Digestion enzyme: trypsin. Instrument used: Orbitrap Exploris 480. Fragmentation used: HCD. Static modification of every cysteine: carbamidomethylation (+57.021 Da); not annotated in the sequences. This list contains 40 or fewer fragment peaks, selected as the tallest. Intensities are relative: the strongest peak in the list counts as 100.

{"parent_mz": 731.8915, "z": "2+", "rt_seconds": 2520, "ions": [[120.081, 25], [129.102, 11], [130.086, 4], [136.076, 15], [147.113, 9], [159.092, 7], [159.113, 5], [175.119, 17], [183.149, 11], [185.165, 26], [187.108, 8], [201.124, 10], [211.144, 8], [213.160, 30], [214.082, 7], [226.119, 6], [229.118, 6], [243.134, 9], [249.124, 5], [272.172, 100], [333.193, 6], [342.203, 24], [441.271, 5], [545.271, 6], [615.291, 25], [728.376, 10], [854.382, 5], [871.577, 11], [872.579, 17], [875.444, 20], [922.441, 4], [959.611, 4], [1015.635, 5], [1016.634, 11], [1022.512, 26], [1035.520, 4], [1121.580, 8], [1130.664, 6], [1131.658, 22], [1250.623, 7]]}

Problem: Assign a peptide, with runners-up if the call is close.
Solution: VLEVFFIPMDPR
Match confidence: 99%

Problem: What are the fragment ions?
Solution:
120.081: imm(F)
175.119: y1
183.149: internal-IP-CO
185.165: a2
201.124: internal-EV-CO
211.144: internal-IP
213.160: b2
229.118: internal-EV
243.134: internal-LE
272.172: y2
342.203: b3
441.271: b4
615.291: y5
728.376: y6
875.444: y7
1022.512: y8
1121.580: y9
1250.623: y10